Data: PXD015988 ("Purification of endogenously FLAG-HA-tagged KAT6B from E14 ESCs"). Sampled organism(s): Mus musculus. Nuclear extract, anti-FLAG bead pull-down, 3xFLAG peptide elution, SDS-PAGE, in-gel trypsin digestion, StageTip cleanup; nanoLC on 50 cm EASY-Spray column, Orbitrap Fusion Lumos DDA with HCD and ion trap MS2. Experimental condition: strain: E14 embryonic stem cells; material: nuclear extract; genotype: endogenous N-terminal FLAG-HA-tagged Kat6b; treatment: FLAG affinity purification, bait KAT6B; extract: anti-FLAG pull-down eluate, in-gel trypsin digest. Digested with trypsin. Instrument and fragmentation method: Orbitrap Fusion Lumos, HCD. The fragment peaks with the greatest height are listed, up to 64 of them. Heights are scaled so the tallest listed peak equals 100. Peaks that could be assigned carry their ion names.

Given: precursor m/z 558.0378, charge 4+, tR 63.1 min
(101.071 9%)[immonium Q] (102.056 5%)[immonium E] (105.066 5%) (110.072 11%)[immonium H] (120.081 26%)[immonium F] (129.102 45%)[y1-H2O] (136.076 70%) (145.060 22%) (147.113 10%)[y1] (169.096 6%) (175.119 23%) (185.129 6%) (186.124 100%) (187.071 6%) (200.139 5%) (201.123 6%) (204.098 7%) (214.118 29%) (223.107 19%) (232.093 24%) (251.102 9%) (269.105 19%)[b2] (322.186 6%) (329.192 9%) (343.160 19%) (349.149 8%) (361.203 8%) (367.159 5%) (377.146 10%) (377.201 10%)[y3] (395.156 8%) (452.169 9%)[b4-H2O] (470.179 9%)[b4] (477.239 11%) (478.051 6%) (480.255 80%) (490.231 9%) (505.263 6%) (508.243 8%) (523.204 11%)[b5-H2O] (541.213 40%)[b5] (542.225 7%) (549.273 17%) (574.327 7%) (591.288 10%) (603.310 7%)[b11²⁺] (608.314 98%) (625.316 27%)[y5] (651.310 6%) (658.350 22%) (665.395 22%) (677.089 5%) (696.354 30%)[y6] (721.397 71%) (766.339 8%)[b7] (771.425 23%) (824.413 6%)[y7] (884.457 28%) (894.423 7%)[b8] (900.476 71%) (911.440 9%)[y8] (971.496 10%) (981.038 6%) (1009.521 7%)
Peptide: HMNSAPQKPTLLSQATFTEK
Assignment confidence: secure
Mods: none
Elemental formula: C97H157N27O31S
Matched intensity: 24%
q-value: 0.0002
Protein: Nuclear pore complex protein Nup107 (Nup107, Q8BH74)